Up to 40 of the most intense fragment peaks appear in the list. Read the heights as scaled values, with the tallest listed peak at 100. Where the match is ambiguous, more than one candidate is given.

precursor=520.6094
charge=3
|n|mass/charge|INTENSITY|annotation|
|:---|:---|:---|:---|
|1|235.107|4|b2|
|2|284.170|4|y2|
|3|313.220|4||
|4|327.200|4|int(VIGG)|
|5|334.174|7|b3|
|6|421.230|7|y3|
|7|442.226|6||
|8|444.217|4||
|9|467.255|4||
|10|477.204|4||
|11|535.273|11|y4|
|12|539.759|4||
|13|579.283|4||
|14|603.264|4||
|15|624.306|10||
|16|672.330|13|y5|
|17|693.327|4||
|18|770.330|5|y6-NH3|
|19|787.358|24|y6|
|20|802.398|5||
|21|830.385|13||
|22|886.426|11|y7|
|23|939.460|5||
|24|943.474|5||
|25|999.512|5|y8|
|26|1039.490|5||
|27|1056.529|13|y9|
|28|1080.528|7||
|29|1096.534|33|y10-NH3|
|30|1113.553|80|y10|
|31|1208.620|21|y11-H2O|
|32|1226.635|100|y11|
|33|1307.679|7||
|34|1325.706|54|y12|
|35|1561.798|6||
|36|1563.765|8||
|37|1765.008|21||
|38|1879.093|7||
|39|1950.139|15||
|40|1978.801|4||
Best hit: AYVIGGLVDHNHHK
Match probability: 0.99
Mods: none; Chemical formula: C70H106N22O19; Error: +3.8 ppm; Intensity explained: 72%; Bond coverage: 11 of 13; From protein: tRNA methyltransferase 10 homolog A (Trmt10a, A0A0R4J205); Taxon: Mus musculus; Measured neutral mass: 1558.806 Da; Order not shown by the fragments: A1-Y2, H13-K14

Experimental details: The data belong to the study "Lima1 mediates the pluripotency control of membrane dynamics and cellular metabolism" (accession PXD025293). Organism(s): Mus musculus. The sample: treatment: proximity-dependent biotinylation of Lima1 interactors; extract: anti-biotin antibody enrichment of biotinylated peptides. Protein cleavage by trypsin. Instrument used: timsTOF Pro. Peaks come from MaxQuant's processed lists, in which most multiply charged fragments are given as 1+.